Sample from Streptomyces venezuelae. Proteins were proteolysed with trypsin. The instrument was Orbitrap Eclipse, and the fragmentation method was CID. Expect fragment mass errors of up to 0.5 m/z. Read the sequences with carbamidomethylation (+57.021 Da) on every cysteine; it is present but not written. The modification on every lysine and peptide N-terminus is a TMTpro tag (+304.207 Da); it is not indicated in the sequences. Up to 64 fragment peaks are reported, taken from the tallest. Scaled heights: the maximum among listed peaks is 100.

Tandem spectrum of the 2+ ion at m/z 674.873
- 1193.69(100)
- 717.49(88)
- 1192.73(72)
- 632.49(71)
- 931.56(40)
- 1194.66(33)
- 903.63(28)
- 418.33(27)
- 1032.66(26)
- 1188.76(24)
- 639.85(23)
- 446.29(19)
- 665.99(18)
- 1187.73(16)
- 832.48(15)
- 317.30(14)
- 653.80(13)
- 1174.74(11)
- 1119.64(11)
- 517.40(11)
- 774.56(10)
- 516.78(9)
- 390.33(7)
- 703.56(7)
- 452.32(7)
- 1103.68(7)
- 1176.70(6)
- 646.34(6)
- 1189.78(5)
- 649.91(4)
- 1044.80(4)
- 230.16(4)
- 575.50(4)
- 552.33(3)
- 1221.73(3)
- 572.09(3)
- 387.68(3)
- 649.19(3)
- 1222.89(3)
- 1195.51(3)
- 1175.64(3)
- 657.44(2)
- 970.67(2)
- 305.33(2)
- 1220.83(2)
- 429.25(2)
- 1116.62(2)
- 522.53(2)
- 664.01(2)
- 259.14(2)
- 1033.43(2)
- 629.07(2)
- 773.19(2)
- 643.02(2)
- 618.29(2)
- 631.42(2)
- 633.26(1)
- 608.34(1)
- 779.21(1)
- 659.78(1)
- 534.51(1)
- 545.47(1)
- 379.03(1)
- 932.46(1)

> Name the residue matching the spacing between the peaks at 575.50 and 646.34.
Peak-to-peak difference 70.84; matches alanine (A), residue mass 71.04.

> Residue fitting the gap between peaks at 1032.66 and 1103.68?
Spacing 71.02 -> alanine (A), residue mass 71.04.

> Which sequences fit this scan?
LVDAAEEAAR (prob. 99%)

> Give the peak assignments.
317.30: y3+; 390.33: a1+; 418.33: b1+; 446.29: y4+; 517.40: b2+; 575.50: y5+; 632.49: b3+; 646.34: y6+; 665.99: prec-H2O++; 703.56: b4+; 717.49: y7+; 774.56: b5+; 832.48: y8+; 903.63: b6+; 931.56: y9+; 932.46: y9+ isotope; 1032.66: b7+; 1103.68: b8+; 1174.74: b9+; 1175.64: b9+ isotope